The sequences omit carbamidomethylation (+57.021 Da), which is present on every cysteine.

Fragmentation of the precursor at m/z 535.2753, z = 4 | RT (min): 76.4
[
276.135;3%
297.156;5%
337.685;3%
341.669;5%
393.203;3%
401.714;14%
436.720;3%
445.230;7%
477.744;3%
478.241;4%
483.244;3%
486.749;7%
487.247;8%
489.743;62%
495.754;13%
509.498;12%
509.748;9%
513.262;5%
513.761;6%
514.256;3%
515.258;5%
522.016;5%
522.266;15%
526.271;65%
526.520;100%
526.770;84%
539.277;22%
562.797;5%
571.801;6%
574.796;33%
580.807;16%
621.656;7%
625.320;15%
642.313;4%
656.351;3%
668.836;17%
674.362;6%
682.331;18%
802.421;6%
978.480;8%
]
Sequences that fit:
#1 FQRLEQSTAVPAQPHWDK, 90%
Modified residues: none
Molecular formula: C96H144N28O28
Calculated mass: 2137.0705 Da
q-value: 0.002
Source protein: Presequence protease, mitochondrial (Pitrm1, Q8K411)
Protein's organism: Mus musculus
Residues whose order the peaks leave open: F1-Q2, R3-E5, P11-Q13, P14-K18
Peak assignments:
276.14: b2
297.16: int PAQ
337.69: b5(2+)
341.67: y5(2+)
393.20: b6-NH3(2+)
401.71: b6(2+)
436.72: b7-NH3(2+)
445.23: b7(2+)
486.75: b8-H2O(2+)
487.25: b8-H2O(2+) isotope
489.74: y8(2+)
495.75: b8(2+)
522.27: b9-H2O(2+)
539.28: y9(2+)
571.80: b10-H2O(2+)
574.80: y10(2+)
580.81: b10(2+)
621.66: y16(3+)
625.32: y11(2+)
656.35: b5-H2O
668.84: y12(2+)
674.36: b5
682.33: y5
802.42: b6
978.48: y8

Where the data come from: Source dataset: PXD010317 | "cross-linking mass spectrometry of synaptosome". The material is from Mus musculus. Cross-linking mass spectrometry with the MS-cleavable cross-linker DSSO was used to map protein-protein interactions and complex architecture in synaptosome and microsome fractions from mouse hippocampus and cerebellum. Each preparation was fractionated by strong cation exchange and the later, higher-charged fractions were analysed by LC-MS. Conditions of this sample: run type: fraction series; strain: C57BL/6; material: hippocampus; extract: synaptosome fraction; treatment: DSSO cross-linking; fraction: SCX fraction 19. The digestion used trypsin. Peptides were fragmented with CID and the spectra were recorded on LTQ Orbitrap Elite.